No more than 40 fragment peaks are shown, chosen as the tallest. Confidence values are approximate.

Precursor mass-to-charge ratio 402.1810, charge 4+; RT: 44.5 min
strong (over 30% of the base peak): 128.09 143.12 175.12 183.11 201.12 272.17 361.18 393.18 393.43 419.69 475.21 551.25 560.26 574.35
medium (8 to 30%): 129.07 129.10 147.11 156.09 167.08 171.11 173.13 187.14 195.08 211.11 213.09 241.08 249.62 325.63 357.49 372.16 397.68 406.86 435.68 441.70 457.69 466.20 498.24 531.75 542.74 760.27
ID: EEEVGLDLAQHGER, carrying an aluminium ion in place of three protons (+23.958 Da) at an undetermined site
Probability: 90%
Taxon: Nitrososphaera viennensis
Interpreted peaks:
| m/z | ion |
|---|---|
| 175.12 | y1 |
| 241.08 | b2-H2O |
| 249.62 | y4²⁺ |
| 361.18 | y3 |
| 397.68 | precursor-H2O⁴⁺ |
| 406.86 | y11³⁺ |
| 466.20 | y8-H2O²⁺ |
| 475.21 | y8²⁺ |
| 498.24 | y4 |
| 531.75 | y9²⁺ |
| 551.25 | y10-H2O²⁺ |
| 560.26 | y10²⁺ |

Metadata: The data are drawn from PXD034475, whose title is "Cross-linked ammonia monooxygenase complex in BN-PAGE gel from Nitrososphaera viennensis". The sample was sourced from Nitrososphaera viennensis EN76. Sample conditions: strain: EN76; material: membrane protein complex (ammonia monooxygenase band); treatment: DSSO cross-linking; medium: freshwater medium with ammonium chloride and pyruvate, continuous culture; extract: DDM membrane extract, BN-PAGE band 7. Digested with trypsin. For these measurements the instrument was Q Exactive HF and fragmentation was done by HCD.